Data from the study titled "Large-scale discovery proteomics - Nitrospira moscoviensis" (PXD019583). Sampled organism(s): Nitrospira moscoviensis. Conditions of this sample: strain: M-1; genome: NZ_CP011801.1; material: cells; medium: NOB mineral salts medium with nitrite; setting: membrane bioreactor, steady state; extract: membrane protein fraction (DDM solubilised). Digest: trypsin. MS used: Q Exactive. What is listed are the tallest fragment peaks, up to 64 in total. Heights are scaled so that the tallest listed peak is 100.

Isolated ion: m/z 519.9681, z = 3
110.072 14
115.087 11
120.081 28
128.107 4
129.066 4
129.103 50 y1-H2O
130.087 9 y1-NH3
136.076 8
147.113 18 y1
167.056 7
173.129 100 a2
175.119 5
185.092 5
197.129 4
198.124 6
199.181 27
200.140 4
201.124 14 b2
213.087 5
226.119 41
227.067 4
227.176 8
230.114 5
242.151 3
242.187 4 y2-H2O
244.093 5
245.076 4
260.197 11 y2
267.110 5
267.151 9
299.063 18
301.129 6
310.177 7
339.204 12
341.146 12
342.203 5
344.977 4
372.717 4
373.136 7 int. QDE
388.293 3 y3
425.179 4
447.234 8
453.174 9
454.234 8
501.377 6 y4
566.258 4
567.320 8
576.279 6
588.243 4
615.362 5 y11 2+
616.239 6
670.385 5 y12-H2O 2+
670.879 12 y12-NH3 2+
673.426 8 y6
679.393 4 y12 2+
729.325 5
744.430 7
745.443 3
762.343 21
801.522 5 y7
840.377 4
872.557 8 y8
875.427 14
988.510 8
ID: SLQDEIAKGDIKLK
How sure: secure, 99%
Calculated monoisotopic mass: 1556.8774 Da | Matched intensity: 40% | Bonds covered: 9 of 13 | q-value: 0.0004 | Protein: OmpA-like domain-containing protein (NITMOv2_2507, A0A0K2GD97) | Species: Nitrospira moscoviensis | Neutral mass: 1556.882 Da | Stretches of unproven order: S1-L2, D4-I6, G9-D10
Likely interfering peptide: ILDPQIIGEEHYK, charge 3, m/z 518.95; its peaks: b2 227.176, y2 310.177, b3 342.203, y3 447.234, y4 576.279, y6 762.343, y7 875.427, y8 988.510